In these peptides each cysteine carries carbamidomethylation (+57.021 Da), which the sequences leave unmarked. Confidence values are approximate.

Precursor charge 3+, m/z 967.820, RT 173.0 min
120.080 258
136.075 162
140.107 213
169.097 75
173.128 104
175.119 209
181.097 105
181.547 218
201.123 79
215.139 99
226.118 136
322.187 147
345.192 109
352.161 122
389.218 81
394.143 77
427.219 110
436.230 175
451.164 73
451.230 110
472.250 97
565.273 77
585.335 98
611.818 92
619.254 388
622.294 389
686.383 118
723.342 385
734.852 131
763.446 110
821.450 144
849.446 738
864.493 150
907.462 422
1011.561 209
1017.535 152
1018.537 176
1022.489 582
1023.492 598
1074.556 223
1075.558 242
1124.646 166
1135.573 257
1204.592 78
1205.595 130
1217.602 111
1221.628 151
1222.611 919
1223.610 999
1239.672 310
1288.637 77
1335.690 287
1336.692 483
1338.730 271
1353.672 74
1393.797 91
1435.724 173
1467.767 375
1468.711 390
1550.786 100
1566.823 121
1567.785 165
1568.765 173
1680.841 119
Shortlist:
1. VRTDITYPAGFMDVISIDK(+56.03)TGENFR | 0.90
Modifications: propionylation on K19
Molecular formula: C129H201N33O41S
Protein match: Small ribosomal subunit protein eS4, X isoform (RPS4X, P62701)
Position in protein: 76-100
Species: Homo sapiens
Observed mass: 2900.438 Da
Marked peaks: y10+i (1223.610), y10 (1222.611), b7 (849.446), y8+i (1023.492), y8 (1022.489), y7 (907.462), y5 (622.294), int PAGFMD (619.254), y6 (723.342), y11 (1335.690), b2-NH3²⁺ (120.080), y9 (1135.573), b10+i (1075.558), b10 (1074.556), y1 (175.119), b9+i (1018.537), y3 (436.230), immonium Y (136.075), b9 (1017.535), b11 (1221.628), y2 (322.187), a7 (821.450), int PAG (226.118), b6 (686.383), int IS-CO (173.128), int IT (215.139), b5 (585.335), b4 (472.250), int IS (201.123), b11-NH3 (1204.592), y4 (565.273), int FMD (394.143), int PA (169.097), int GFMD (451.164)

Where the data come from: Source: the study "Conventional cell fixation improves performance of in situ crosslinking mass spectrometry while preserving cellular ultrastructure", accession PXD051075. The study's record names Escherichia coli and Homo sapiens. Experimental condition: strain: A549; material: cells; treatment: no fixation; dose: 1 mM labeling reagent; time: 30 min labeling; medium: Ham's F-12K with 10% FBS. Digested with trypsin. Spectra were recorded on Orbitrap Eclipse using HCD fragmentation.